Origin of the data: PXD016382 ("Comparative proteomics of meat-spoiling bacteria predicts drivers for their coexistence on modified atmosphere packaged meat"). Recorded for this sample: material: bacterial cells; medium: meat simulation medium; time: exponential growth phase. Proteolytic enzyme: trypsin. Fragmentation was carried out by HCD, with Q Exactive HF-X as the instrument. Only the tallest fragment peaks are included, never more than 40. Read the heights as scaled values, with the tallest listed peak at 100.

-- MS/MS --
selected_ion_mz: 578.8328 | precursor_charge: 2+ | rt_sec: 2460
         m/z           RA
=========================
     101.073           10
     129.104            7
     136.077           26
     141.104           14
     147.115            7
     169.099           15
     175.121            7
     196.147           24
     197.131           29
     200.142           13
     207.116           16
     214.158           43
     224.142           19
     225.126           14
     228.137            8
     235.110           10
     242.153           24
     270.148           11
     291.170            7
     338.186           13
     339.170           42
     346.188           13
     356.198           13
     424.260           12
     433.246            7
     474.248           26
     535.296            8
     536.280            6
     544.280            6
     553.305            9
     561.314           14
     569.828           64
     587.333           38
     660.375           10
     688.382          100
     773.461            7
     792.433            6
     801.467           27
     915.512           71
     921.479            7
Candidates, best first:
* QLNITLQNGR (0.99)
PTMs: none
Chemical formula: C48H85N17O16
Calculated mass: 1155.6360 Da
Precursor error: +13.0 ppm
Share of listed intensity explained: 69%
Cleavages seen: 7 of 9
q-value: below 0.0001
Order not shown by the fragments: Q1-L2, N8-G9
Peak identities: 688.382 [y6]; 915.512 [y8]; 569.828 [p-H2O²⁺]; 214.158 [a2]; 339.170 [b3-NH3]; 587.333 [y5]; 801.467 [y7]; 474.248 [y4]; 242.153 [b2]; 224.142 [b2-H2O]; 225.126 [b2-NH3]; 338.186 [b3-H2O]; 200.142 [internal-LN-CO]; 346.188 [y3]; 356.198 [b3]; 101.073 [a1]; 553.305 [b5-NH3]; 228.137 [internal-LN]; 175.121 [y1]